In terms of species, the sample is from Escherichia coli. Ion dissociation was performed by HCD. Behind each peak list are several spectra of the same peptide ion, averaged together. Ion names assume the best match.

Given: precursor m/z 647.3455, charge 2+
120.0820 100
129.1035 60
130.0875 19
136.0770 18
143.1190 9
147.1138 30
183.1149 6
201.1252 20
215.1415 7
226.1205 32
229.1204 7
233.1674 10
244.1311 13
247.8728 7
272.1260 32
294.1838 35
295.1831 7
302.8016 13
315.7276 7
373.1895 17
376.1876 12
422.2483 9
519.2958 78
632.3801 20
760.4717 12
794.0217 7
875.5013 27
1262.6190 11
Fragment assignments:
ion	m/z
y_1 +K	147.1138
y_2 +F	294.1838
y_4 +PQ	519.2958
y_5 +L	632.3801
y_6 +K	760.4717
y_7 +D	875.5013
b_2 +(carb)-DL	272.1260
y_1-H2O	129.1035
y_1-NH3	130.0875
a_2	244.1311
PQ internal	226.1205
PQF internal	373.1895
LFD internal	376.1876
imm F	120.0820
y_2 M+1	295.1831
Peptide: (carb)-DLFDKLPQFK
P(correct): 99%
Calculated mass: 1292.6765 Da
Explained intensity: 79%
Bond coverage: 7 of 9
Source protein: 3-octaprenyl-4-hydroxybenzoate carboxy-lyase (ubiD, P0AAB4)